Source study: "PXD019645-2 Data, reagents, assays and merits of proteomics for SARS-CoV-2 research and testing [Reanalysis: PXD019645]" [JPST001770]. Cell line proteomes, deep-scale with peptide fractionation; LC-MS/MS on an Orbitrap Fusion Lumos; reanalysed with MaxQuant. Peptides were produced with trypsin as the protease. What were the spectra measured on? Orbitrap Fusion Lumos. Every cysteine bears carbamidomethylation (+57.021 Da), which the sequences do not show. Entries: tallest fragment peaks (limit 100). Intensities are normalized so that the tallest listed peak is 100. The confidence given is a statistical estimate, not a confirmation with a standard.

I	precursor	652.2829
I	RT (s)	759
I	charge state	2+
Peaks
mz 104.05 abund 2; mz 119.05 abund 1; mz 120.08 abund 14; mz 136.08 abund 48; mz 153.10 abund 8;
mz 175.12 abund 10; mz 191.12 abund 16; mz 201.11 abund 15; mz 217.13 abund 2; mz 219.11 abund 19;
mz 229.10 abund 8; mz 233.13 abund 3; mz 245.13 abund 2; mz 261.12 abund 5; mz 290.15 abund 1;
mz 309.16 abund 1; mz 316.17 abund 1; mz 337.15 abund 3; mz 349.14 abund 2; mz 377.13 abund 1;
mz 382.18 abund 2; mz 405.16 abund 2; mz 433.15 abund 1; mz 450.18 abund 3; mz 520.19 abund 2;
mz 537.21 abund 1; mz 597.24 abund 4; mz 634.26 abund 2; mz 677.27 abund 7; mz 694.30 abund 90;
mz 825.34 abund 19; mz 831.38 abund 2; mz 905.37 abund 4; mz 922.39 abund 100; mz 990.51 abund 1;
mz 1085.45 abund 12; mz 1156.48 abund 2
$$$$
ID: FAYPMPFCDR (high, 99%)
Theoretical neutral mass: 1302.5526 Da
Precursor neutral mass: 1302.551 Da
Annotation: 104.05: M immonium; 120.08: F immonium; 136.08: Y immonium; 175.12: y1; 191.12: a2; 201.11: internal PM-CO; 217.13: internal PF-CO; 219.11: b2; 229.10: internal PM; 233.13: internal YP-CO; 245.13: internal PF; 261.12: internal YP; 290.15: y2; 382.18: b3; 405.16: internal PFC; 433.15: y3-NH3; 450.18: y3; 520.19: internal PFCD; 597.24: y4; 677.27: y5-NH3; 694.30: y5; 825.34: y6; 905.37: y7-NH3; 922.39: y7; 1085.45: y8; 1156.48: y9